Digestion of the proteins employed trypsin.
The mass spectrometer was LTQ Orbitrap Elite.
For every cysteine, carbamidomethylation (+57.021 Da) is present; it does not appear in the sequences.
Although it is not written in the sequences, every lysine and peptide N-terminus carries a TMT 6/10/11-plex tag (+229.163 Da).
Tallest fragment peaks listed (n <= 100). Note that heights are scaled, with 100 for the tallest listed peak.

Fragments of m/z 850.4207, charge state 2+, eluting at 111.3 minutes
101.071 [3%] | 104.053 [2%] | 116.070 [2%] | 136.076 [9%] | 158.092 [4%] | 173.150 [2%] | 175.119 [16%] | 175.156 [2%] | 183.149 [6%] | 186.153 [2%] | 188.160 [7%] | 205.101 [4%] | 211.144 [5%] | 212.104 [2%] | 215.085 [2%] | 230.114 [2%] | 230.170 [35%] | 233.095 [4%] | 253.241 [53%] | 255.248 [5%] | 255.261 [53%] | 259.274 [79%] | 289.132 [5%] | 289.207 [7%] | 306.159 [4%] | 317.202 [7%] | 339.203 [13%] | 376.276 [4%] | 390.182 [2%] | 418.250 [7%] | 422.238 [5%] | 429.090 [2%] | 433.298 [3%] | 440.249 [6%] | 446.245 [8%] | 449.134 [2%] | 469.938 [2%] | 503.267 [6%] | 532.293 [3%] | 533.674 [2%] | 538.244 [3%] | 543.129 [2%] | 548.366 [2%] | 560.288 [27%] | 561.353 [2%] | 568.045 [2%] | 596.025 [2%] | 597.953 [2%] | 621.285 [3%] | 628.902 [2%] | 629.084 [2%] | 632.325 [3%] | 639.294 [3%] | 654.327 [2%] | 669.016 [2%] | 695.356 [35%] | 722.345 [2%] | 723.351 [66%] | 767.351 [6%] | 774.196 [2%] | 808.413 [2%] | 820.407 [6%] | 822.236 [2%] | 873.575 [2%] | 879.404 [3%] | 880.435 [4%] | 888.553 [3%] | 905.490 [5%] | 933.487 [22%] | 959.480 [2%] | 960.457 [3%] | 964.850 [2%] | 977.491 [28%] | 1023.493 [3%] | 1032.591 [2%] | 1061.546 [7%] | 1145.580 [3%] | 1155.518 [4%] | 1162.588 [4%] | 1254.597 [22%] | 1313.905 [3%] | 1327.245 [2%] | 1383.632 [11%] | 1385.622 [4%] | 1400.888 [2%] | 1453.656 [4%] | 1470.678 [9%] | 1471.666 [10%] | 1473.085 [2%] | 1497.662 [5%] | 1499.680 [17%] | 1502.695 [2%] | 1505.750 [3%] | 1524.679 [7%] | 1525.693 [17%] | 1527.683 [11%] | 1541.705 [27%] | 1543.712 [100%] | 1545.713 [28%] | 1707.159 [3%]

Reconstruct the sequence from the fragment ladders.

The precursor has m/z 850.4207 and charge 2+, which gives a neutral mass of 1698.827 Da.

y series, C-terminal residue first, counted from water plus a proton (19.018):
y1 175.119: +156.101 = R
y2 306.159: +131.040 = M
y4 538.244: +232.085 = a gap that could be M + T
y5 639.294: +101.050 = T
y6 767.351: +128.057 = Q
y7 880.435: +113.084 = L/I
y8 977.491: +97.056 = P
y(n) 1254.597: +277.106 = a gap that could be N + Y
y(n) 1383.632: +129.035 = E
What remains between the final y ion and the whole peptide (MH+)? 316.20 = S with the terminal +229.16

b ions read from the N-terminal end; the starting point is a proton (1.007):
b1 317.202: +316.195 = S with the terminal +229.16
b2 446.245: +129.043 = E
b3 503.267: +57.022 = G
b4 560.288: +57.021 = G
b5 723.351: +163.063 = Y
b6 820.407: +97.056 = P
b7 933.487: +113.080 = L/I
b8 1061.546: +128.059 = Q
b9 1162.588: +101.042 = T

These steps get as far as SEGGYPLQT[232.085 Da]MR, leaving the gaps open. Each L may be isoleucine.

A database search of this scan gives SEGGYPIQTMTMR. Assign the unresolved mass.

232.085 Da is MT, whose residues add up to 232.088.
Peptide mass: 1698.827 Da (calculated).

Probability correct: 99%
Ions assigned: imm(Q) at 101.07, imm(M) at 104.05, imm(Y) at 136.08, y1-NH3 at 158.09, y1 at 175.12, intact tag at 230.17, y2-NH3 at 289.13, a1 at 289.21, y2 at 306.16, b1 at 317.20, internal PIQ at 339.20, y3-NH3 at 390.18, a2 at 418.25, internal PIQT at 440.25, b2 at 446.25, b3 at 503.27, a4 at 532.29, y4 at 538.24, b4 at 560.29, y5-H2O at 621.29, y5 at 639.29, a5 at 695.36, b5 at 723.35, y6 at 767.35, b6 at 820.41, y7 at 880.44, a7 at 905.49, b7 at 933.49, y8-H2O at 959.48, y8-NH3 at 960.46, y8 at 977.49, b8 at 1061.55, b9-NH3 at 1145.58, b9 at 1162.59, y11 at 1254.60, y12 at 1383.63